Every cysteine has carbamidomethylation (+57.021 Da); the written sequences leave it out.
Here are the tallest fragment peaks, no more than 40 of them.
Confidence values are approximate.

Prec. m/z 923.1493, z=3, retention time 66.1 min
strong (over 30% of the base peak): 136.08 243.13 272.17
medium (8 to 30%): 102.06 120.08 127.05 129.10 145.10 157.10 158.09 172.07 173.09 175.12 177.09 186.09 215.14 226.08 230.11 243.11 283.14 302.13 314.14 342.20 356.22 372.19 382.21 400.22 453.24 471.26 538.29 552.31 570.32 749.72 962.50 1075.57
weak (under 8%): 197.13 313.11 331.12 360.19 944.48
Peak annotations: 177.09: y2, 157.10: b2, 400.22: b5, 471.26: b6, 570.32: b7, 962.50: b11, 1075.57: b12, 331.12: y4-NH3, 382.21: b5-H2O, 453.24: b6-H2O, 552.31: b7-H2O, 944.48: b11-H2O, 129.10: a2, 145.10: int AT-CO, 158.09: int NA-CO, 172.07: int GN, 173.09: int AT, 186.09: int NA, 197.13: int LT-H2O, 215.14: int LT, 230.11: int GAT, 243.11: int AGN, 243.13: int LE, 302.13: int TAE, 314.14: int AGNA, 342.20: int EVL, 356.22: int ILE, 102.06: imm(E), 136.08: imm(Y)
Candidate peptides:
#1 VGATAAVYSAAILEYLTAEVLELAGNAS (confidence 90%)
Chemical formula: C124H199N29O42
Observed mass: 2766.426 Da
Termini: one end was not made by the enzyme

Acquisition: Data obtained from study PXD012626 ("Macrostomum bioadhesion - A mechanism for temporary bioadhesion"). The sample derives from Macrostomum lignano. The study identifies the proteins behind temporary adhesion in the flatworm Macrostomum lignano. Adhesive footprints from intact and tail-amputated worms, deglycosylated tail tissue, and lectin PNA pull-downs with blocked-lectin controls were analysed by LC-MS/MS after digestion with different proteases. Conditions of this sample: strain: DV1. Proteins were digested with trypsin. Recorded with HCD fragmentation (instrument: Q Exactive).